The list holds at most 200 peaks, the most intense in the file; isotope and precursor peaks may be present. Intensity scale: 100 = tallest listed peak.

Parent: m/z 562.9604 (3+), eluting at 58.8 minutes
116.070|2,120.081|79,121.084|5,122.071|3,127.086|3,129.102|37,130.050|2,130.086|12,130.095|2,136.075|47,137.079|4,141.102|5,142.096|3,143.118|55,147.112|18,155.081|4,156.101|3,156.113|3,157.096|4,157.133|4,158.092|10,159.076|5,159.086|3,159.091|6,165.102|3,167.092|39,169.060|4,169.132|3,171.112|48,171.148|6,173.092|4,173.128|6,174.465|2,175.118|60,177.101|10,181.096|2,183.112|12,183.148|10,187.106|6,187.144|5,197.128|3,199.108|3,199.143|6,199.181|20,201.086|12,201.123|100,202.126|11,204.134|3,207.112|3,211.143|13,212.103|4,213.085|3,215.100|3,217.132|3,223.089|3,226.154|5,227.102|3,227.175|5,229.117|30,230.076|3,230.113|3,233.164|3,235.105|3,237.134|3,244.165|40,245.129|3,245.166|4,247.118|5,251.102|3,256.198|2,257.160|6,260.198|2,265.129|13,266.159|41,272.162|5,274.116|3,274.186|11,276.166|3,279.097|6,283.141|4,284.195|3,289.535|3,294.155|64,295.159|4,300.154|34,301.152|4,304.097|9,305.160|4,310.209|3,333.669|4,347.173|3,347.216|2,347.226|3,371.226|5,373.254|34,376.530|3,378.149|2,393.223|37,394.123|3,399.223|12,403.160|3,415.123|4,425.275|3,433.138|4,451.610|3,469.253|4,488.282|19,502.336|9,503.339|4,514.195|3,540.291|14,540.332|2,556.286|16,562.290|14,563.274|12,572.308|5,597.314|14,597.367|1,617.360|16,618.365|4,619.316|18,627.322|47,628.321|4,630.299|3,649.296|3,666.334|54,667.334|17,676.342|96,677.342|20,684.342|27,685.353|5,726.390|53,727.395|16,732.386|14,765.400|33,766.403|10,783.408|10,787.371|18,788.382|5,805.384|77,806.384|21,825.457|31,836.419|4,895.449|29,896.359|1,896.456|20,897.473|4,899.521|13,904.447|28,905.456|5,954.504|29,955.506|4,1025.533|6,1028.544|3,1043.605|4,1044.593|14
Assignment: (+57.02)-HVVFGSVVEGMDVVR
Probability correct: 0.45
Other contenders: H(+57.02)VVFGSVVEGMDVVR (0.30)
Neutral mass: 1685.859 Da
Annotated peaks (best match): 120.081 Imm-F; 121.084 Imm-F iso1; 158.092 y1-NH3; 167.092 a1; 171.148 int VV-CO; 175.118 y1; 187.106 int SV; 199.143 int VV; 201.123 int VE-CO; 202.126 int VE-CO iso1; 215.100 int DV; 229.117 int VE; 257.160 y2-NH3; 266.159 a2; 274.186 y2; 294.155 b2; 295.159 b2 iso1; 304.097 int GMD; 333.669 b6-H2O^2; 373.254 y3; 393.223 b3; 403.160 int GMDV; 433.138 int EGMD; 488.282 y4; 540.291 b4; 597.314 b5; 619.316 y5; 666.334 b6-H2O; 667.334 b6-H2O iso1; 676.342 y6; 677.342 y6 iso1; 684.342 b6; 765.400 b7-H2O; 766.403 b7-H2O iso1; 783.408 b7; 787.371 y7-H2O; 805.384 y7; 806.384 y7 iso1; 904.447 y8; 905.456 y8 iso1

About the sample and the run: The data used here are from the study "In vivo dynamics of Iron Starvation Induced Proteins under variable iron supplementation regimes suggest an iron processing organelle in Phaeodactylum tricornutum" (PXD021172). Biological source: Phaeodactylum tricornutum. Conditions of this sample: material: cells. The enzyme used for digestion was trypsin. Recorded on Q Exactive Plus.